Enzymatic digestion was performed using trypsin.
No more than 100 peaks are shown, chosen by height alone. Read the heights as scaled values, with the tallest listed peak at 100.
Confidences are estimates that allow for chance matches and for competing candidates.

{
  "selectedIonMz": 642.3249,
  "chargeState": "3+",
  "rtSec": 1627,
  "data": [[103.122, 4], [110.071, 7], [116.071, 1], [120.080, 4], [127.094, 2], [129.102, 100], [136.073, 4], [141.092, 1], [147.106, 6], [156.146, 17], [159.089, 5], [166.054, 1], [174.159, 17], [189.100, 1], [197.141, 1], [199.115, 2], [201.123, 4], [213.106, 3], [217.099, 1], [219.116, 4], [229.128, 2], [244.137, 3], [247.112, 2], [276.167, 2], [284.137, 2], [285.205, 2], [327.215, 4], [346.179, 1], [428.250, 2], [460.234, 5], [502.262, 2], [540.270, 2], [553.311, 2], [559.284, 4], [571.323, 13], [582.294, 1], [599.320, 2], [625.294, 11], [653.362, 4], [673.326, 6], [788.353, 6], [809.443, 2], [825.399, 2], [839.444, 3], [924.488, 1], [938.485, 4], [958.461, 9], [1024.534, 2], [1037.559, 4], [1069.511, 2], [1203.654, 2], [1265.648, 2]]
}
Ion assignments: imm(W) (159.089), y2 (276.167), b4 (428.250), y4 (502.262), y5 (559.284), b7 (653.362), y6 (673.326), y7 (788.353), b16^2+ (825.399), b8 (839.444), y9 (958.461)
Interpretation: KEGIPAGWQGLDNGPETR
Probability: 99%
Not ruled out: -
Chemical formula: C83H129N25O28 | Calculated monoisotopic mass: 1923.9439 Da | Error: +4.7 ppm | Cleavages seen: 9 of 17 | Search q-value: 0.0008 | Observed mass: 1923.953 Da